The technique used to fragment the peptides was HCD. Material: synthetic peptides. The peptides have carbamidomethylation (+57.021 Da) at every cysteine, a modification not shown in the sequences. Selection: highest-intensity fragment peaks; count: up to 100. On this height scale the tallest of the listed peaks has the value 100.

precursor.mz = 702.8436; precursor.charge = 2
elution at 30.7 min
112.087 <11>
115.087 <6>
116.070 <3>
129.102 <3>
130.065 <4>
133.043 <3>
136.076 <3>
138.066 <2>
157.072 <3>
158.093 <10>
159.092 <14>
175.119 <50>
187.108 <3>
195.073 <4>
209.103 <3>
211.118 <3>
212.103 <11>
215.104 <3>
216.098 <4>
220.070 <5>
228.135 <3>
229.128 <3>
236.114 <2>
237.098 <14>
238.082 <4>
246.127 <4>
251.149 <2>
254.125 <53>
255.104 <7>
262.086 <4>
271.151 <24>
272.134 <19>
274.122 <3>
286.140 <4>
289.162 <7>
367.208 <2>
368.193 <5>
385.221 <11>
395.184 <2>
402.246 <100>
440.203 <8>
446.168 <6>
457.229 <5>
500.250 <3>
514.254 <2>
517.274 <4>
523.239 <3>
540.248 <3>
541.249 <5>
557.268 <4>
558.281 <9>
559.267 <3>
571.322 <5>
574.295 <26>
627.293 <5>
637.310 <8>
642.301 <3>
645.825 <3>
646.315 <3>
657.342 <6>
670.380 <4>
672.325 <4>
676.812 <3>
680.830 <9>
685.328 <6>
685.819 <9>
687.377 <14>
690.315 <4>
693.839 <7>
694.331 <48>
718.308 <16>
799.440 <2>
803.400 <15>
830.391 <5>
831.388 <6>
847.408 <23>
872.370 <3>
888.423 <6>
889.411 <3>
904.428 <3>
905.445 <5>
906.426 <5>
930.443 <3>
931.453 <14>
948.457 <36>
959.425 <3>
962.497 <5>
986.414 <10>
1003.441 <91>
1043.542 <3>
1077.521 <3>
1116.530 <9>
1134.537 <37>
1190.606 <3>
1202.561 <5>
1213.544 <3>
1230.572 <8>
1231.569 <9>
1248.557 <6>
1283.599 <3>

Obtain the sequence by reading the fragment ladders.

Given a precursor m/z of 702.8436 and a charge of 2+, the neutral mass equals 1403.673 Da.

From the C-terminus, the y series, with water plus one proton (19.018) as its origin:
y1 175.119: +156.101 = R
y2 289.162: +114.043 = N
y3 402.246: +113.084 = L/I
y4 517.274: +115.028 = D
y5 574.295: +57.021 = G
y6 687.377: +113.082 = L/I
y7 847.408: +160.031 = C(+57.02)
y8 948.457: +101.049 = T
y9 1134.537: +186.080 = W
The whole peptide (MH+) lies 270.14 above the last y ion, matching a gap that could be N + R

b ions in order from the N-terminus, measured from a proton (1.007):
b2 271.151: +270.144 = a gap that could be N + R
b3 457.229: +186.078 = W
b4 558.281: +101.052 = T
b5 718.308: +160.027 = C(+57.02)
b6 831.388: +113.080 = L/I
b7 888.423: +57.035 = G
b8 1003.441: +115.018 = D
b9 1116.530: +113.089 = L/I
b10 1230.572: +114.042 = N
From the final b ion to the whole peptide (MH+ minus water): 156.10 = R

Reading, N- to C-terminus: [270.144 Da]WTCLGDLNR (unresolved stretches are given as masses). Read L as L or I.

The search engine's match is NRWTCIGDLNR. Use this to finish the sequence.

Gap 270.144 -> NR (270.144)
The whole peptide comes to 1403.673 Da, against 1403.673 measured.

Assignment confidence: 99%
Peak identities: 402.246 [y(3)], 1003.441 [b(8)], 254.125 [b(2)-NH3], 175.119 [y(1)], 694.331 [precursor-NH3^2], 1134.537 [y(9)], 948.457 [y(8)], 574.295 [y(5)], 271.151 [b(2)], 847.408 [y(7)], 272.134 [y(2)-NH3], 718.308 [b(5)], 803.400 [a(6)], 687.377 [y(6)], 159.092 [imm W], 385.221 [y(3)-NH3], 112.087 [imm R-NH3], 986.414 [b(8)-NH3], 158.093 [y(1)-NH3], 1231.569 [b(10) 13C], 1116.530 [b(9)], 558.281 [b(4)], 1230.572 [b(10)], 440.203 [b(3)-NH3], 637.310 [y(10)-NH3^2], 289.162 [y(2)], 693.839 [precursor-H2O^2], 446.168 [internal CIGD], 831.388 [b(6)], 888.423 [b(7)], 457.229 [b(3)], 541.249 [b(4)-NH3], 830.391 [y(7)-NH3], 286.140 [internal IGD], 557.268 [y(5)-NH3], 262.086 [internal TC], 246.127 [internal CI-CO], 690.315 [a(5)], 517.274 [y(4)], 133.043 [imm C(cam)], 274.122 [internal CI], 645.825 [y(10)^2], 1213.544 [b(10)-NH3], 228.135 [internal LN], 500.250 [y(4)-NH3], 930.443 [y(8)-H2O]